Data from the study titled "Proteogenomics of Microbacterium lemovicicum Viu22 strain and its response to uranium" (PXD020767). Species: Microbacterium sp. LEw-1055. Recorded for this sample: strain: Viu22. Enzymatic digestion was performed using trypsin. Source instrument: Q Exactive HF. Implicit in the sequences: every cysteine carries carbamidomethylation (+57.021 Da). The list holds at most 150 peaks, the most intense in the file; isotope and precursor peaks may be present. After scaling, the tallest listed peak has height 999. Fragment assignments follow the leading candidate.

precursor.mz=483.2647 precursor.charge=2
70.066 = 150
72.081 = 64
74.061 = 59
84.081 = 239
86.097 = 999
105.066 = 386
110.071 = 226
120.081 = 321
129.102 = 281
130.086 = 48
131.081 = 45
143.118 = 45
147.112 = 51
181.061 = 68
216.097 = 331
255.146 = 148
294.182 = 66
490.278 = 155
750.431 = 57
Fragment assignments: 70.07 imm P, 86.10 imm L/I, 120.08 imm F, 216.10 b2, 255.15 y2-NH3, 490.28 y4, 750.43 y6
Best hit: SQFIFAPR
ID confidence: very likely
Not ruled out: n/a
Mods: none
Molecular formula: C46H68N12O11
Calculated mass: 964.5131 Da
Error: +1.9 ppm
Bonds covered: 2 of 7
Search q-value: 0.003
Order taken from the database: S1-Q2, F3-I4, F5-R8